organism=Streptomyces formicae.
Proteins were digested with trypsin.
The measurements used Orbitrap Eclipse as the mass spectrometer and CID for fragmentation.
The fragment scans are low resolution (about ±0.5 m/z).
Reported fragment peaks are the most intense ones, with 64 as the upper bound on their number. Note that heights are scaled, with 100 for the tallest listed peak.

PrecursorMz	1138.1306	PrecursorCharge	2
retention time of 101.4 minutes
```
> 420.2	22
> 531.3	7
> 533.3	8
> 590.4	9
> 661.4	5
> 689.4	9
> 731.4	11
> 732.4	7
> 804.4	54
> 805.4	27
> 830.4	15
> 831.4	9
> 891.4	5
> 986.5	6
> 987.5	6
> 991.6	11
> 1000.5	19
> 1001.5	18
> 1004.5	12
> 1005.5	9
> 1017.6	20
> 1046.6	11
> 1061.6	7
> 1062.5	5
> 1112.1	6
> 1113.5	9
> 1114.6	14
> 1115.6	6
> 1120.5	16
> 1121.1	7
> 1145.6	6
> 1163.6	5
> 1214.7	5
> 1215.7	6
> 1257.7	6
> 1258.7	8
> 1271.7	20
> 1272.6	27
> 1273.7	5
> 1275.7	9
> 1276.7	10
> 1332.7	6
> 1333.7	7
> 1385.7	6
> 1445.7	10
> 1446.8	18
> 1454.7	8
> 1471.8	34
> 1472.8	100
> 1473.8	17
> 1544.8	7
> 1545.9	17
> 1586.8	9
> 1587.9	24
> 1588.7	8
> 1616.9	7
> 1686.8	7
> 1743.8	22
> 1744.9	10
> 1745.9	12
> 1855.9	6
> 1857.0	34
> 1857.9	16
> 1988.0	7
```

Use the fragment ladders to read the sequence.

Charge 2+ and m/z 1138.1306 put the neutral mass of the precursor at 2274.247 Da.

Start at 19.018 (water plus a proton) and follow the y series from the C-terminus:
y? 531.3: +512.3 = unidentified residues
y? 731.4: +200.1 = a gap that could be A + E, or L/I + S, or T + V
y? 830.4: +99.0 = V
y? 1000.5: +170.1 = a gap that could be A + V, or G + L/I
y? 1113.5: +113.0 = L/I
y? 1214.7: +101.2 = T
y? 1271.7: +57.0 = G
y? 1471.8: +200.1 = a gap that could be A + E, or L/I + S, or T + V
y? 1586.8: +115.0 = D
y? 1855.9: +269.1 = a gap that could be L/I + R
Last y ion to MH+: 419.4 = D with the terminal +304.21

b series from the N-terminal end, starting value H+ (1.007):
b1 420.2: +419.2 = D with the terminal +304.21
b2 533.3: +113.1 = L/I
b3 590.4: +57.1 = G
b4 689.4: +99.0 = V
b5 804.4: +115.0 = D
b6 891.4: +87.0 = S
b7 1004.5: +113.1 = L/I
b8 1061.6: +57.1 = G
b10 1275.7: +214.1 = a gap that could be D + V, or L/I + T
b11 1332.7: +57.0 = G
b12 1445.7: +113.0 = L/I
b13 1544.8: +99.1 = V

Partial sequence: [+304.2071]-DLGVDSLGTLGLV(200.1 Da)(512.3 Da). Mass does not tell L from I, so L stands for either.

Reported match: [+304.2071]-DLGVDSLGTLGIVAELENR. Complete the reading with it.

200.1 = AE (calculated 200.080)
512.3 = LENR (calculated 512.271)
Whole peptide: calculated 2274.239 Da, measured 2274.247.

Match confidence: confident, 99%
Peak labels:
b1 420.2
y4 531.3
b2 533.3
b3 590.4
a4 661.4
b4 689.4
y6 731.4
b5 804.4
b5 M+1 805.4
y7 830.4
y7 M+1 831.4
b6 891.4
b7-H2O 986.5
b7-NH3 987.5
y9 1000.5
b7 1004.5
b7 M+1 1005.5
b8 1061.6
b8 M+1 1062.5
y10 1113.5
b9-NH3 1145.6
y11 1214.7
b10-H2O 1257.7
y12 1271.7
b10 1275.7
b11 1332.7
b12 1445.7
y14-NH3 1454.7
y14 1471.8
b13 1544.8
y15 1586.8
a14 1587.9
y18 1855.9